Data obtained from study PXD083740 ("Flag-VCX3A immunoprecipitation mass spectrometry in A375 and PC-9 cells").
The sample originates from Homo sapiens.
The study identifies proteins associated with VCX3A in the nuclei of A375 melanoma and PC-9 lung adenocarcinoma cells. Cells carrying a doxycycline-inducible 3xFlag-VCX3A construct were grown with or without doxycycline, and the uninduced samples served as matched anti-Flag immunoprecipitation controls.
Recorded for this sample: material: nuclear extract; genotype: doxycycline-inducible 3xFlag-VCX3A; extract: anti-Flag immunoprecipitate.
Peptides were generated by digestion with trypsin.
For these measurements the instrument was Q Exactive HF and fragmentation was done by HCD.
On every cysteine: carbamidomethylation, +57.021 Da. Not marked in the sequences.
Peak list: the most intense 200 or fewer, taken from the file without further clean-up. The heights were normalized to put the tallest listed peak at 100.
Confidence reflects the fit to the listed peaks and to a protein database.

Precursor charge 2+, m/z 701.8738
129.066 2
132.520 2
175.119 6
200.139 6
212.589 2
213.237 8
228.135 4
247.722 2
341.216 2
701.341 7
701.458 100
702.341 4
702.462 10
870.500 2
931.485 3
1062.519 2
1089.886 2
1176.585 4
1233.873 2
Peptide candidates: {"QVLMQEEEIKR": 0.90}
Formula: C59H103N17O20S | Monoisotopic mass: 1401.7286 Da | Precursor error: +3.2 ppm | Cleavages seen: 4 of 10 | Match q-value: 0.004 | Protein: Pericentrin (PCNT, O95613) | Protein positions: 1556-1566 | Taxon: Homo sapiens | Precursor neutral mass: 1401.733 Da | Order not fixed by the main ion series: Q1-V2, Q5-K10
Assignments: 175.119: y1+ | 931.485: y7+ | 1062.519: y8+ | 228.135: b2+ | 341.216: b3+ | 200.139: a2+